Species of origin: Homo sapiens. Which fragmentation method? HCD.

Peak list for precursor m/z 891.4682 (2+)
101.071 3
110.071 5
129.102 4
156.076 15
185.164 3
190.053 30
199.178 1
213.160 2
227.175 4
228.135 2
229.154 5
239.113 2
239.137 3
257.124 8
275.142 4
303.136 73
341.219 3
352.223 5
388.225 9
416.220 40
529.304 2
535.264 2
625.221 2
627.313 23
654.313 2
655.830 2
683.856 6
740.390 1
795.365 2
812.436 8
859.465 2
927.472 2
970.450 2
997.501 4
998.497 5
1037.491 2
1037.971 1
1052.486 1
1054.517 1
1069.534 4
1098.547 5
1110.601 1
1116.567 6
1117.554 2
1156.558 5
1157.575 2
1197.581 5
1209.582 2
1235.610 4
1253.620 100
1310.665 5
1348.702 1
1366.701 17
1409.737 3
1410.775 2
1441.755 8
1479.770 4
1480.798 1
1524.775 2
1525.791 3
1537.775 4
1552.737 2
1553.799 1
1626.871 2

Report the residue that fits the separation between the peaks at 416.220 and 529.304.
Between the peaks lies a gap of 113.084, matching leucine or isoleucine (L/I), for which the residue mass is 113.084.

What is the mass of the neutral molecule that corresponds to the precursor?
Mass (neutral) 1780.922 Da, computed as (m/z − 1.00728) × 2.

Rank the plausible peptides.
(+42.01)-M(+15.99)LLLPSAADGRGTAITH, probability 90%

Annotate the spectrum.
156.076 -> y1 | 257.124 -> y2 | 812.436 -> y8 | 927.472 -> y9 | 998.497 -> y10 | 1069.534 -> y11 | 1156.558 -> y12 | 1253.620 -> y13 | 627.313 -> y13++ | 1366.701 -> y14 | 683.856 -> y14++ | 740.390 -> y15++ | 190.053 -> b1 | 303.136 -> b2 | 416.220 -> b3 | 529.304 -> b4 | 1525.791 -> b15 | 239.113 -> y2-H2O | 1235.610 -> y13-H2O | 1348.702 -> y14-H2O | 239.137 -> b2-CH4SO | 352.223 -> b3-CH4SO | 275.142 -> a2 | 388.225 -> a3 | 859.465 -> parent-CH4SO++ | 199.178 -> int LL-CO | 227.175 -> int LL | 110.071 -> H immonium

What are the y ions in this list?
y1, y2, y8, y9, y10, y11, y12, y13, y14 and y15.

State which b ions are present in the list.
b1, b2, b3, b4 and b15.